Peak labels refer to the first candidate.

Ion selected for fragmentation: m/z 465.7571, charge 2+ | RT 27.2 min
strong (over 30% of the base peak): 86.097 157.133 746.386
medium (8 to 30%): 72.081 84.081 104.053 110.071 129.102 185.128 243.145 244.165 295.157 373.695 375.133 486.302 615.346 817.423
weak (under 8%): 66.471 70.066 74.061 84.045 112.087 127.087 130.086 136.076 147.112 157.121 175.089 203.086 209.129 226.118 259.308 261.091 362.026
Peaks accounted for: y1+ at 147.11, y2+ at 244.17, y4+ at 486.30, y5+ at 615.35, y6+ at 746.39, y6++ at 373.70, y7+ at 817.42, b2+ at 185.13, y1-H2O+ at 129.10, y1-NH3+ at 130.09, a2+ at 157.13, int. AM-CO at 175.09, int. AM at 203.09, int. NK at 243.15, int. ME at 261.09, int. MEN at 375.13, immonium P at 70.07, immonium E-H2O at 84.05, immonium K-NH3 at 84.08, immonium L/I at 86.10, immonium M at 104.05
Leading candidate: LAMENKPK
ID confidence: almost certain
Next best: none close
Mass error: -0.8 ppm
Bond coverage: 6 of 7
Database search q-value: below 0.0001
Source protein: Translation initiation factor eIF2B subunit delta (GCD2, P12754)
Position in protein: 565-572
Protein's organism: Saccharomyces cerevisiae
Neutral mass: 929.500 Da

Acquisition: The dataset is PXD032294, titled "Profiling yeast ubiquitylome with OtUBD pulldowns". Sample species: Saccharomyces cerevisiae. Peptides were generated by digestion with trypsin. Instrument used: Q Exactive.